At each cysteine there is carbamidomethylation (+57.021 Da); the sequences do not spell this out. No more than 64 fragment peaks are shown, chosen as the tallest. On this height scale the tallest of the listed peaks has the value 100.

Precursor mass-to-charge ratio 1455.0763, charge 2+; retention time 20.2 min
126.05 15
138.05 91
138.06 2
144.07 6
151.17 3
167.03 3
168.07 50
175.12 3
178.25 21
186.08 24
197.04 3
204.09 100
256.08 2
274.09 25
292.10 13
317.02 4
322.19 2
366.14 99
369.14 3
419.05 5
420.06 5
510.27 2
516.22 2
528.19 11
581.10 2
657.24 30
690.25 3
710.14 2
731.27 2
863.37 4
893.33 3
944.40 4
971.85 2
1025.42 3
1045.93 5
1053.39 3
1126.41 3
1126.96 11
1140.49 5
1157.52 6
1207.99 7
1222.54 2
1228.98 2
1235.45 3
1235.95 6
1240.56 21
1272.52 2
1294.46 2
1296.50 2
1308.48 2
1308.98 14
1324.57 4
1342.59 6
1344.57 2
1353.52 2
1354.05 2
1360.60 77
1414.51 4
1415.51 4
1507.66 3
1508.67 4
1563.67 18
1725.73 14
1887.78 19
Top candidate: EEQFNSTFR carrying about 1752 Da of N-glycan of unsettled composition
Match probability: 90%
Measured neutral mass: 2908.138 Da
Assigned peaks: 138.05 = oxonium HexNAc fragment, 144.07 = oxonium HexNAc fragment, 168.07 = oxonium HexNAc-2H2O, 175.12 = y1, 186.08 = oxonium HexNAc-H2O, 204.09 = oxonium HexNAc, 274.09 = oxonium NeuAc-H2O, 292.10 = oxonium NeuAc, 322.19 = y2, 366.14 = oxonium HexHexNAc, 369.14 = b3-H2O, 510.27 = y4, 516.22 = b4-H2O, 528.19 = oxonium Hex2HexNAc, 657.24 = oxonium HexHexNAcNeuAc, 863.37 = Y3++, 944.40 = Y4++, 1025.42 = Y5++, 1157.52 = Y0, 1360.60 = Y1, 1563.67 = Y2, 1725.73 = Y3, 1887.78 = Y4

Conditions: Taxon: Homo sapiens. Digest: trypsin. Fragmentation: HCD; instrument: Orbitrap Fusion Lumos.